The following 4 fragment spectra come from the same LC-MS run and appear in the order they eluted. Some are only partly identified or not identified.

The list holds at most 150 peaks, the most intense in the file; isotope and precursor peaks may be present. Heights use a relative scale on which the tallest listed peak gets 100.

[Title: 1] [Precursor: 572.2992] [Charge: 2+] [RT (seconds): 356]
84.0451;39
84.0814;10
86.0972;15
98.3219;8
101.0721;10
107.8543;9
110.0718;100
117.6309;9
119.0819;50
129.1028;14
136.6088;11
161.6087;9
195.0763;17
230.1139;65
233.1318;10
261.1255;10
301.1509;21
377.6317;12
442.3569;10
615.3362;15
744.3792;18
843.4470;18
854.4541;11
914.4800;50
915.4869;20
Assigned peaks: 110.0718 H immonium, 230.1139 b2, 914.4800 y8, 84.0451 E-H2O immonium, 301.1509 b3, 915.4869 y8 isotope, 843.4470 y7, 744.3792 y6, 615.3362 y5, 101.0721 Q immonium
Putative peptide: TQAVEHVGFR, 0.90
Cleavages seen: 4 of 9; Observed mass: 1142.584 Da

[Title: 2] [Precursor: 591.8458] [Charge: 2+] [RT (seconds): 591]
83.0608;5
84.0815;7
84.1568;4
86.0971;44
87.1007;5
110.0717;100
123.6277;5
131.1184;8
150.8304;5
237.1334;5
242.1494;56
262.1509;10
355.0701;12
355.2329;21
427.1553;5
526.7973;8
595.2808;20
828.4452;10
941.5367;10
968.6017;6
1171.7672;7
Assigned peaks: 110.0717 H immonium, 242.1494 b2, 86.0971 L/I immonium, 355.2329 b3, 828.4452 y7, 941.5367 y8, 526.7973 y9-NH3++, 84.0815 K-NH3 immonium, 87.1007 L/I immonium isotope
Putative peptide: IQIITTQTHK, 0.60; or none of these, 0.40
Observed mass: 1181.677 Da

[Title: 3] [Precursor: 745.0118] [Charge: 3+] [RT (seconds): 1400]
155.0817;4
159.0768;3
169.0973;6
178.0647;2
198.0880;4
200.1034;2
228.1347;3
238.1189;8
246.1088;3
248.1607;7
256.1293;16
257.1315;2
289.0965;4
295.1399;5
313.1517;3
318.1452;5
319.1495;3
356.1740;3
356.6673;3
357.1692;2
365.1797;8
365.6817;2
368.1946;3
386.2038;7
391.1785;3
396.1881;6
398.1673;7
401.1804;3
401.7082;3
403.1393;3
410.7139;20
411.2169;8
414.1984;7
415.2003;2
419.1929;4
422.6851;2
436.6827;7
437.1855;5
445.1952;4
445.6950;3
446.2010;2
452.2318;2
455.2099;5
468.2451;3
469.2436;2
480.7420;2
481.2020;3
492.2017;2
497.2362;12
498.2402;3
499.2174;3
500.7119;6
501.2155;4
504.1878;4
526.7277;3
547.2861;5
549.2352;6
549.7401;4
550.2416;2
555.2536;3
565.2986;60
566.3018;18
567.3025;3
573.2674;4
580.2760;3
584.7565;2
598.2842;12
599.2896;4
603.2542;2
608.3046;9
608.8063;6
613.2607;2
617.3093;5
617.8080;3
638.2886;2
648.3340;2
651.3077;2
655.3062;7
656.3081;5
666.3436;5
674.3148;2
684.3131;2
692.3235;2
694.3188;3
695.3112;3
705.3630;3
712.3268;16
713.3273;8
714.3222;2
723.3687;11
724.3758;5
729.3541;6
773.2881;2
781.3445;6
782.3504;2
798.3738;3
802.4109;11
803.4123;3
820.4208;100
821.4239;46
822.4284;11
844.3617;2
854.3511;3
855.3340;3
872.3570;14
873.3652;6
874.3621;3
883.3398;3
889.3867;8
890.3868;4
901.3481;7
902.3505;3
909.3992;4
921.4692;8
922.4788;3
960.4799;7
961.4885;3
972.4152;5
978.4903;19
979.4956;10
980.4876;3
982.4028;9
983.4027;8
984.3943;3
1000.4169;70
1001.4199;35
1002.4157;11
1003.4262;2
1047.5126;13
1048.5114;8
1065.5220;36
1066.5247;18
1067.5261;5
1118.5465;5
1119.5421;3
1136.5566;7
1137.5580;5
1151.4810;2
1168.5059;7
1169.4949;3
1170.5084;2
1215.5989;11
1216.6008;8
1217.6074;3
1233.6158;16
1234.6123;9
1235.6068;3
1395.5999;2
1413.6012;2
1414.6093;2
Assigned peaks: 820.4208 y8, 1000.4169 b10, 565.2986 y5, 821.4239 y8 isotope, 1065.5220 y11, 1001.4199 b10 isotope, 410.7139 y8++, 978.4903 y10, 566.3018 y5 isotope, 1066.5247 y11 isotope, 1233.6158 y13, 256.1293 int(PAS), 712.3268 b8, 872.3570 b9, 1047.5126 y11-H2O, 497.2362 b5, 598.2842 b6, 822.4284 y8 2nd isotope, 1002.4157 b10 2nd isotope, 802.4109 y8-H2O, 723.3687 y7, 1215.5989 y13-H2O, 979.4956 y10 isotope, 982.4028 b10-H2O, 608.3046 y13-H2O++, 1234.6123 y13 isotope, 238.1189 int(PAS-H2O), 411.2169 y8++ isotope, 921.4692 y9, 713.3273 b8 isotope, 983.4027 b10-H2O isotope, 1216.6008 y13-H2O isotope, 1048.5114 y11-H2O isotope, 414.1984 int(PASGT), 1168.5059 b12, 655.3062 b7, 960.4799 y10-H2O, 398.1673 int(PDGQ), 1136.5566 y12, 248.1607 y2, 873.3652 b9 isotope, 781.3445 y16-NH3++, 169.0973 int(PA), 608.8063 y13-H2O++ isotope, 318.1452 int(PGY), 1067.5261 y11 2nd isotope, 547.2861 y5-H2O, 1118.5465 y12-H2O, 617.3093 y13++, 666.3436 y6, 1137.5580 y12 isotope, 656.3081 b7 isotope, 724.3758 y7 isotope, 972.4152 a10, 573.2674 int(PGTPGY), 289.0965 int(C(cam)Q), 419.1929 int(TPGY), 599.2896 b6 isotope, 155.0817 int(PG), 803.4123 y8-H2O isotope, 246.1088 int(SGT), 498.2402 b5 isotope, 705.3630 y7-H2O, 401.7082 y8-H2O++, 922.4788 y9 isotope, 313.1517 int(PASG), 567.3025 y5 2nd isotope, 961.4885 y10-H2O isotope, 855.3340 b9-NH3, 403.1393 int(GGC(cam)Q), 617.8080 y13++ isotope, 1235.6068 y13 2nd isotope, 159.0768 int(TG), 854.3511 b9-H2O, 694.3188 b8-H2O, 580.2760 b6-H2O, 1119.5421 y12-H2O isotope, 468.2451 y4, 874.3621 b9 2nd isotope, 1217.6074 y13-H2O 2nd isotope, 499.2174 int(PDGQT), 1413.6012 b15, 844.3617 a9, 1003.4262 b10 3rd isotope, 648.3340 y6-H2O, 469.2436 a5, 1151.4810 b12-NH3, 452.2318 y9-H2O++, 257.1315 int(PAS) isotope, 1414.6093 b15 isotope, 1395.5999 b15-H2O, 480.7420 y10-H2O++, 415.2003 int(PASGT) isotope
Putative peptide: VPDGQTGGC(cam)QPASGTPGTPGYTK, 0.80; or PVDGQTGGC(cam)QPASGTPGTPGYTK, 0.20
The peaks leave doubt about the order of one residue pair.
Observed mass: 2232.014 Da

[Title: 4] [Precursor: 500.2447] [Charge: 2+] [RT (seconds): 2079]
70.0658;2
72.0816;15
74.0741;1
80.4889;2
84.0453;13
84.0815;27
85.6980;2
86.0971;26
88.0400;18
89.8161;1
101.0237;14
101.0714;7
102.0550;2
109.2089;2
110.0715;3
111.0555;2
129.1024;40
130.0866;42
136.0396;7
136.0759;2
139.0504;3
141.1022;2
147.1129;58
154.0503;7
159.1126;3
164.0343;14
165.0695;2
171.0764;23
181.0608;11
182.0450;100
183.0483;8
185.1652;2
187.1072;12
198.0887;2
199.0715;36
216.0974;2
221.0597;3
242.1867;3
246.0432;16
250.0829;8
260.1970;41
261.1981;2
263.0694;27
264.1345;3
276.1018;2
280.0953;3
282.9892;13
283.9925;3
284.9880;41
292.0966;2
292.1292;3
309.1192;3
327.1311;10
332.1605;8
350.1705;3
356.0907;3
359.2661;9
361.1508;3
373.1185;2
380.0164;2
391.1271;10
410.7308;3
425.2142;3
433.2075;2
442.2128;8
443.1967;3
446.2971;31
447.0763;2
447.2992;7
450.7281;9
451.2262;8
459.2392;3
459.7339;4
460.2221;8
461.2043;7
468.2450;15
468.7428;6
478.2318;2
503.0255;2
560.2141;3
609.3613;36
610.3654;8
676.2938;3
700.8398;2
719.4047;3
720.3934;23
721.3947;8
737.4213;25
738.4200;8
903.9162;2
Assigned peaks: 147.1129 y1, 130.0866 y1-NH3, 260.1970 y2, 129.1024 y1-H2O, 609.3613 y5, 199.0715 b2-CH4SO, 446.2971 y4, 84.0815 K-NH3 immonium, 263.0694 b2, 86.0971 L/I immonium, 737.4213 y6, 720.3934 y6-NH3, 88.0400 a1, 468.2450 prec-CH4SO++, 72.0816 V immonium, 84.0453 Q-NH3 immonium, 327.1311 b3-CH4SO, 391.1271 b3, 359.2661 y3, 738.4200 y6 isotope, 610.3654 y5 isotope, 332.1605 int(YSV-H2O), 721.3947 y6-NH3 isotope, 101.0714 Q immonium, 447.2992 y4 isotope, 468.7428 prec-CH4SO++ isotope, 242.1867 y2-H2O, 719.4047 y6-H2O, 676.2938 b6-CH4SO, 350.1705 int(YSV), 478.2318 int(QYSV), 136.0759 Y immonium, 373.1185 b3-H2O, 261.1981 y2 isotope
Putative peptide: DM(ox)QYSVLK, 0.99
Cleavages seen: 6 of 7; Protein match: 2-dehydro-3-deoxyphosphooctonate aldolase (kdsA, P56060); Protein's organism: Helicobacter pylori; Observed mass: 998.475 Da

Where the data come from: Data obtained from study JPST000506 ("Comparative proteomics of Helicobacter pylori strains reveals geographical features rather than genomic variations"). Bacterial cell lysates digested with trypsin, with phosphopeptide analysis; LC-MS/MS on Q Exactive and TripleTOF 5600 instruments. Recorded for this sample: organism: Helicobacter pylori. Protease used: trypsin.